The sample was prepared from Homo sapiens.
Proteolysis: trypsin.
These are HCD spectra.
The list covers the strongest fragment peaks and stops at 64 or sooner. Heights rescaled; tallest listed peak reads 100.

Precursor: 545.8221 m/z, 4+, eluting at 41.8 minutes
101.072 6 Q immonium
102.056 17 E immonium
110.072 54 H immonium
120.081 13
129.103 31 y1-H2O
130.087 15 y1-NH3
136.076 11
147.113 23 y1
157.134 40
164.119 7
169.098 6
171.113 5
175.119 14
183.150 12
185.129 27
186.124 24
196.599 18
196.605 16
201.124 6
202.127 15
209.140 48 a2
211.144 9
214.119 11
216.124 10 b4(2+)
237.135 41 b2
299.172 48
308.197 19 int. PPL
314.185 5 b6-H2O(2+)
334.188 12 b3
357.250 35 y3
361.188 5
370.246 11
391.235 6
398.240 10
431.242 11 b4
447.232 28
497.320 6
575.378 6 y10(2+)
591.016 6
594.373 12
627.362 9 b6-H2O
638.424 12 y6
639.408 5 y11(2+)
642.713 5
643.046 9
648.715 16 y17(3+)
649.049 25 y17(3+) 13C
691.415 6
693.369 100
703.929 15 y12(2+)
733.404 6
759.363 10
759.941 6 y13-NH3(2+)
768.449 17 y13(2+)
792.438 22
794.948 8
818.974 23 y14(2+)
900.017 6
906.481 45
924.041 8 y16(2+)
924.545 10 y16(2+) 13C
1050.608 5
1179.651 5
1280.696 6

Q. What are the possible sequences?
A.
1. HVPPLTEEQLNRKPALPLK	0.99

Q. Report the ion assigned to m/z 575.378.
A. Ion: y10(2+). m/z: 575.378. Corresponds to the last 10 residues (LNRKPALPLK), charge 2+.